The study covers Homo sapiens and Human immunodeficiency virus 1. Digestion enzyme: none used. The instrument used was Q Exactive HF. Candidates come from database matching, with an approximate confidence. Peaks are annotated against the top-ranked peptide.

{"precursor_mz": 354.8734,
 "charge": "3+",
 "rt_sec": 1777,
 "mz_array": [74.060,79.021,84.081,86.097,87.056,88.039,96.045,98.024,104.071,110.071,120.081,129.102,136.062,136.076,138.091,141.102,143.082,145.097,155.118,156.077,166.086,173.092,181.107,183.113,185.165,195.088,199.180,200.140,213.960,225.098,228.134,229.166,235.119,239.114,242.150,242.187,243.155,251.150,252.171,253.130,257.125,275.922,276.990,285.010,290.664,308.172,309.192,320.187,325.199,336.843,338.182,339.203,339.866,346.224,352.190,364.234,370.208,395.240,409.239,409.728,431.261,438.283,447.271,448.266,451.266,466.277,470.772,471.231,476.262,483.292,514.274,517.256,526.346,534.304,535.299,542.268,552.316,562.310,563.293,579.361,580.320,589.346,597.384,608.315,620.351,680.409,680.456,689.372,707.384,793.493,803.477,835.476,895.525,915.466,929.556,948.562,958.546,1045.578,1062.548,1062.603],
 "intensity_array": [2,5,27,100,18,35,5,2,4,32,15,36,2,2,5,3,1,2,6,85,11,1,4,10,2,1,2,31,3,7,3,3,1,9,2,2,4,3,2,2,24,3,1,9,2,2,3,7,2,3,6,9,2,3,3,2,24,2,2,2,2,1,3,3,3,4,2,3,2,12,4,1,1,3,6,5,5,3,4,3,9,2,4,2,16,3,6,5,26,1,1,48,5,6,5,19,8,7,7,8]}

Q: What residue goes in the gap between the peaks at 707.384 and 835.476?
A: The gap is 128.092, which matches lysine (K), residue mass 128.095.

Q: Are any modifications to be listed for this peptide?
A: No, nothing to report.

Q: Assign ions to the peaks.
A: 156.08 is y1 +H; 257.13 is y2 +T; 370.21 is y3 +L; 483.29 is y4 +I; 242.15 is y4^2+; 620.35 is y5 +H; 707.38 is y6 +S; 835.48 is y7 +K; 948.56 is y8 +L; 228.13 is b2 +NL; 580.32 is b5 +KSH; 290.66 is b5^2+; 239.11 is y2-H2O; 689.37 is y6-H2O; 409.24 is y7-H2O^2+; 409.73 is y7-NH3^2+; 339.20 is b3-NH3; 562.31 is b5-H2O; 563.29 is b5-NH3; 87.06 is a1; 200.14 is a2; 1062.60 is p; 225.10 is SH internal; 242.19 is LK internal; 251.15 is HI internal; 338.18 is SHI internal; 364.23 is HIL internal; 451.27 is SHIL internal; 466.28 is LKSH internal; 74.06 is imm. T; 84.08 is imm. K-NH3; 86.10 is imm. L/I; 110.07 is imm. H

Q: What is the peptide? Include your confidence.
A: NLKSHILTH
ID confidence: 99%
Lower-ranked matches: none found

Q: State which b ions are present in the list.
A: b2 and b5.